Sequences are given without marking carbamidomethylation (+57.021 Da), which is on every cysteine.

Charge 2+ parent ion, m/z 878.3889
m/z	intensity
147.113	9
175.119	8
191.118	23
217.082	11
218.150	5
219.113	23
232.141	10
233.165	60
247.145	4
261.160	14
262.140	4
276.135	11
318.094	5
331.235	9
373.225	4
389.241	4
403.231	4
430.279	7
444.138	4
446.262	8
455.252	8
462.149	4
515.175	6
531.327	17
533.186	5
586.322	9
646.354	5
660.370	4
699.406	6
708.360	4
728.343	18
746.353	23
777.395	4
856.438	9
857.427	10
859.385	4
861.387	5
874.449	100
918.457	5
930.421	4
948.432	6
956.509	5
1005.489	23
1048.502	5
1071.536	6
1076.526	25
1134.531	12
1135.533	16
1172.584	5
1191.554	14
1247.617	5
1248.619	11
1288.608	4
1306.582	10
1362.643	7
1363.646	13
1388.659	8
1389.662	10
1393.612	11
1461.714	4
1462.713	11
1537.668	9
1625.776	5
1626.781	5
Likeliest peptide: FAGSSDDAMPMDRIDK (confidence 99%)
Molecular formula: C72H114N20O27S2
Monoisotopic mass: 1754.7604 Da
Mass error: +1.6 ppm
Protein's organism: Fusobacterium nucleatum
Observed mass: 1754.763 Da
Peak annotations:
147.113	9	y1
175.119	8	unassigned
191.118	23	a2
217.082	11	unassigned
218.150	5	unassigned
219.113	23	b2
232.141	10	unassigned
233.165	60	unassigned
247.145	4	unassigned
261.160	14	unassigned
262.140	4	y2
276.135	11	b3
318.094	5	SDD internal
331.235	9	unassigned
373.225	4	unassigned
389.241	4	unassigned
403.231	4	unassigned
430.279	7	unassigned
444.138	4	unassigned
446.262	8	unassigned
455.252	8	unassigned
462.149	4	unassigned
515.175	6	unassigned
531.327	17	y4
533.186	5	unassigned
586.322	9	unassigned
646.354	5	y5
660.370	4	unassigned
699.406	6	unassigned
708.360	4	unassigned
728.343	18	PMDRID internal
746.353	23	unassigned
777.395	4	y6
856.438	9	y7-H2O
857.427	10	y7-NH3
859.385	4	unassigned
861.387	5	unassigned
874.449	100	y7
918.457	5	unassigned
930.421	4	unassigned
948.432	6	unassigned
956.509	5	unassigned
1005.489	23	y8
1048.502	5	unassigned
1071.536	6	unassigned
1076.526	25	y9
1134.531	12	unassigned
1135.533	16	unassigned
1172.584	5	unassigned
1191.554	14	y10
1247.617	5	unassigned
1248.619	11	unassigned
1288.608	4	unassigned
1306.582	10	y11
1362.643	7	unassigned
1363.646	13	unassigned
1388.659	8	unassigned
1389.662	10	unassigned
1393.612	11	y12
1461.714	4	unassigned
1462.713	11	unassigned
1537.668	9	y14
1625.776	5	unassigned
1626.781	5	unassigned
Likely co-fragmented peptide: KYVDLSEEETEGVVR/2 at m/z 876.94, with 175.119 y1, 430.279 y4, 660.370 y6, 918.457 y8, 1134.531 y10, 1247.617 y11, 1362.643 y12, 1461.714 y13

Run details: In terms of species, the sample is from Fusobacterium nucleatum subsp. nucleatum ATCC 23726. Experimental condition: strain: ATCC 23726; material: cells; genome: NZ_CP028109.1. enzyme=trypsin. Precursors were fragmented using HCD; instrument: Orbitrap Fusion.